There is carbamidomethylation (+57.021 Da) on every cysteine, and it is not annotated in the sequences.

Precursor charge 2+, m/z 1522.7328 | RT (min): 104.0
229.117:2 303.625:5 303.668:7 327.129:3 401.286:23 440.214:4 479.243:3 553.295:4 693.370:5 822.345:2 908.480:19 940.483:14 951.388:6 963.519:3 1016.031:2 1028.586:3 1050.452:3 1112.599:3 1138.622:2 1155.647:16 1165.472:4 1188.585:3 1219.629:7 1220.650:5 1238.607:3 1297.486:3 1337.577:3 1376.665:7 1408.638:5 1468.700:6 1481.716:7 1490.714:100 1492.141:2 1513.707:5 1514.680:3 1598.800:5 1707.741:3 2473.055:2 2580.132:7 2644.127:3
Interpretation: VEFETSEEVDVTPTFDTM[Oxidation]GLREDLLR (90%)
Formula: C131H206N32O49S
Mass error: +5.9 ppm
Intensity explained: 69%
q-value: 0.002
From protein: Eukaryotic initiation factor 4A-III (EIF4A3, P38919)
Observed mass: 3043.451 Da
Stretches of unproven order: V1-E2, F3-E7, V11-T14, F15-D16, T17-D23, L24-R26
Explained peaks:
1490.714 prec-CH4SO^2
401.286 y3
908.480 y16-CH4SO^2
940.483 y16^2
1219.629 y10
2580.132 b23-CH4SO
1376.665 y24-CH4SO^2
1481.716 y12
951.388 b8
1513.707 prec-H2O^2
1408.638 y24^2
1165.472 b10
2644.127 b23
1050.452 b9
822.345 b7
229.117 b2

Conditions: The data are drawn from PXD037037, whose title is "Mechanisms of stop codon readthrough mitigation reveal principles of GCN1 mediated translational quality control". The study covers Caenorhabditis elegans and Homo sapiens. Proteins were cut into peptides with trypsin. Spectra were acquired by HCD fragmentation; the instrument was Q Exactive HF.